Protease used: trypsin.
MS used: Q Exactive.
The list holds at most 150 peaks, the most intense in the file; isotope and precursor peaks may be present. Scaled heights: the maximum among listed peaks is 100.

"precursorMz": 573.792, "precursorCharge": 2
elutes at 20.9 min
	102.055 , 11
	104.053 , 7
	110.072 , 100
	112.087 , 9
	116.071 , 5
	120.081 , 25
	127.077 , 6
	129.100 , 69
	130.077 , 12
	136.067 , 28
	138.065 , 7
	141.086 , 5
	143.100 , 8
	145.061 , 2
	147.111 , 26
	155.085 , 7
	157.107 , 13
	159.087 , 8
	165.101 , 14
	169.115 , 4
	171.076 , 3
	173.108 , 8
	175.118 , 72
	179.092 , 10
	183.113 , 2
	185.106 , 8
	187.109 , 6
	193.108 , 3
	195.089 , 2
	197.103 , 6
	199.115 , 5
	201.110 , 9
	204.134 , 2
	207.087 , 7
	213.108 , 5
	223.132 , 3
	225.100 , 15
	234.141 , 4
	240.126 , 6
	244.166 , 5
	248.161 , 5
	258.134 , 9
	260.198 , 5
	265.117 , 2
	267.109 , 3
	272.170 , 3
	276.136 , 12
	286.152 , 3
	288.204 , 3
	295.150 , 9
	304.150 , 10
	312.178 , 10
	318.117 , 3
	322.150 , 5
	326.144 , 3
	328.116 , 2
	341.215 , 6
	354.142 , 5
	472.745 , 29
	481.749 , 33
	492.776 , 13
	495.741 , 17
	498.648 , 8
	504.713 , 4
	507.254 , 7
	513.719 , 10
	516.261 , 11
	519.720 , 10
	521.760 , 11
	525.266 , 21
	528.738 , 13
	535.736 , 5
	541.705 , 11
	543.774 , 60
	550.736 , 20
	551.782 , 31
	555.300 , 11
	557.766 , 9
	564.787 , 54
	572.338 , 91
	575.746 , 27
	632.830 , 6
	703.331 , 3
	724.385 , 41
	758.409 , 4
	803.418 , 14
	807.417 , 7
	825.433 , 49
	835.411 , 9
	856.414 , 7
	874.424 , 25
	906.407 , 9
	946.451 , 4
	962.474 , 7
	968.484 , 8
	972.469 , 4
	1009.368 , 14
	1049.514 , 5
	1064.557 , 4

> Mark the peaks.
175.118 (y1 +R) | 312.178 (y2 +H) | 724.385 (y6) | 825.433 (y7 +T) | 962.474 (y8 +H) | 481.749 (y8++) | 1049.514 (y9 +S) | 525.266 (y9++) | 322.150 (b3 +PSH) | 835.411 (b8) | 972.469 (b9 +H) | 157.107 (y1-H2O) | 295.150 (y2-NH3) | 807.417 (y7-H2O) | 472.745 (y8-H2O++) | 516.261 (y9-H2O++) | 564.787 (precursor-H2O++) | 326.144 (SHT internal) | 110.072 (imm. H) | 112.087 (imm. R-NH3)

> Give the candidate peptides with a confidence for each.
PSHTGQQVHR (confidence 0.99)

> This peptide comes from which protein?
Sorting nexin (SNX18, E1C4N7), residues 278 to 287.

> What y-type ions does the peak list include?
y1, y2, y6, y7, y8 and y9.